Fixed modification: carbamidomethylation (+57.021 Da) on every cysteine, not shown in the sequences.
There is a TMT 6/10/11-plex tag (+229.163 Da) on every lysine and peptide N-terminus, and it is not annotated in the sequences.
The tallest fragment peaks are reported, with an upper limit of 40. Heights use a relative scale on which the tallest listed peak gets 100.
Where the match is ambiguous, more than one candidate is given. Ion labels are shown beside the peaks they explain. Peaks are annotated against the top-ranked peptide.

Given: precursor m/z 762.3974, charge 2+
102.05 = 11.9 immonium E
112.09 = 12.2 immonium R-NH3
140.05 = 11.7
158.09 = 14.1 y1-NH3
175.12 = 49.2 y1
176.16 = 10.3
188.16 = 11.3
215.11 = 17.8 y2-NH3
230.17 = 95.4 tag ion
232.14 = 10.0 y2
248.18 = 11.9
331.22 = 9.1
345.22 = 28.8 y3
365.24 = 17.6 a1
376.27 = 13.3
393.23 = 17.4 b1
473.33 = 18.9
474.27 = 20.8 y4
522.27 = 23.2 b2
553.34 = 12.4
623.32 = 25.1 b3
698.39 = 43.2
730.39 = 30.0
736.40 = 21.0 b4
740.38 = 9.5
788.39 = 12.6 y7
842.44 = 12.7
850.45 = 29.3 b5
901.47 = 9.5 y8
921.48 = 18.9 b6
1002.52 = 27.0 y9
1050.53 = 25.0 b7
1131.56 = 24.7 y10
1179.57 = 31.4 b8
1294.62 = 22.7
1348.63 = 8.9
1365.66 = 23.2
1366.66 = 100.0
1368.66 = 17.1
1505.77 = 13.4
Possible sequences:
  YETLNAEEIGR	99%
Chemical formula: C63[13C]4H107N16[15N]O23
Monoisotopic mass: 1522.7830 Da
Mass error: -1.8 ppm
Intensity explained: 59%
Bonds covered: 10 of 10
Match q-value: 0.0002
Protein: AAA+ ATPase domain-containing protein (NEMVEDRAFT_v1g158178, A7RG54)
Position in protein: 479-489
Neutral mass: 1522.780 Da
Residues whose order the peaks leave open: none

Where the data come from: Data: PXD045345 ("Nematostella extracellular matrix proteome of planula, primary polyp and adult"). Biological source: Nematostella vectensis. Sample conditions: material: decellularized mesoglea (extracellular matrix). Digest: trypsin. Instrument used: Q Exactive.